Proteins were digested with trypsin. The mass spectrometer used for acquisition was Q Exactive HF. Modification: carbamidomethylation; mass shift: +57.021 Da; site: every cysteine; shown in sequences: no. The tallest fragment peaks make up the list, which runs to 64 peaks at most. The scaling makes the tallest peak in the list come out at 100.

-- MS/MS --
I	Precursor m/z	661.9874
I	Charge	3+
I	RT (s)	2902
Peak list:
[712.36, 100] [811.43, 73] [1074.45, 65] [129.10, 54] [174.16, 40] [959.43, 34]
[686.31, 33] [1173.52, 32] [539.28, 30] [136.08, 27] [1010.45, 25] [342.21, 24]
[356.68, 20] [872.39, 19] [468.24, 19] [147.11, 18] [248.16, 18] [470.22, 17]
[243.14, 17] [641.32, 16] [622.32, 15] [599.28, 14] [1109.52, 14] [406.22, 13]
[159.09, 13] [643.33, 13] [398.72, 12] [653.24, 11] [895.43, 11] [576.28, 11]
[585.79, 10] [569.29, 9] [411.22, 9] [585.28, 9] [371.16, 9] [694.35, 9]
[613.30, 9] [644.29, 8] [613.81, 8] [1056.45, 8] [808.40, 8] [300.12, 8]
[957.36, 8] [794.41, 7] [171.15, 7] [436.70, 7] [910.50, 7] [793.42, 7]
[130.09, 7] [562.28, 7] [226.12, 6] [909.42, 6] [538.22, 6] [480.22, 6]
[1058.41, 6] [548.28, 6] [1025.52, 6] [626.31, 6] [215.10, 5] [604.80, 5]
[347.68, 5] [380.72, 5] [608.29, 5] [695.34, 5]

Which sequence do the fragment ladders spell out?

The precursor appears at m/z 661.9874 with charge 3+; its neutral mass is 1982.940 Da.

y ladder, read from the C-terminal end, beginning with water plus a proton (19.018):
y1 147.11: +128.09 = K
y2 248.16: +101.05 = T
y3 411.22: +163.06 = Y
y4 468.24: +57.02 = G
y5 539.28: +71.04 = A
y6 686.31: +147.03 = M(+15.99)
y7 872.39: +186.08 = W
y8 959.43: +87.04 = S
y9 1074.45: +115.02 = D
y10 1173.52: +99.07 = V
Intact peptide (MH+) less the final y ion: 810.43 = residues not identified by this step

Here is the b series, read from the N-terminus and starting from a proton (1.007):
b2 243.14: +242.13 = possibly E + L/I, or K + N
b3 342.21: +99.07 = V
b? 641.32: +299.11 = residues not identified by this step
b? 712.36: +71.04 = A
b? 811.43: +99.07 = V
b? 910.50: +99.07 = V
b? 1025.52: +115.02 = D

What the steps support is [242.13 Da]V[299.11 Da]AVVDSWM(+15.99)AGYTK; they leave the rest open.

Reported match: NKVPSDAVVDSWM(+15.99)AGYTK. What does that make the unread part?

242.13 Da is NK, whose residues add up to 242.138.
299.11 Da is PSD, whose residues add up to 299.112.
Peptide mass: 1982.941 Da (calculated).

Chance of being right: 99%
Annotation: 712.36 [b7] | 811.43 [b8] | 1074.45 [y9] | 129.10 [y1-H2O] | 959.43 [y8] | 686.31 [y6] | 1173.52 [y10] | 539.28 [y5] | 136.08 [Y immonium] | 1010.45 [y9-CH4SO] | 342.21 [b3] | 356.68 [b7 2+] | 872.39 [y7] | 468.24 [y4] | 147.11 [y1] | 248.16 [y2] | 470.22 [internal-PSDAV] | 243.14 [b2] | 641.32 [b6] | 622.32 [y6-CH4SO] | 1109.52 [y10-CH4SO] | 406.22 [b8 2+] | 159.09 [W immonium] | 895.43 [y8-CH4SO] | 569.29 [internal-PSDAVV] | 411.22 [y3] | 371.16 [internal-PSDA] | 694.35 [b7-H2O] | 1056.45 [y9-H2O] | 808.40 [y7-CH4SO] | 300.12 [internal-PSD] | 794.41 [b8-NH3] | 436.70 [y7 2+] | 910.50 [b9] | 793.42 [b8-H2O] | 130.09 [y1-NH3] | 226.12 [b2-NH3] | 480.22 [y8 2+] | 1025.52 [b10] | 215.10 [internal-VD] | 347.68 [b7-H2O 2+] | 695.34 [b7-NH3]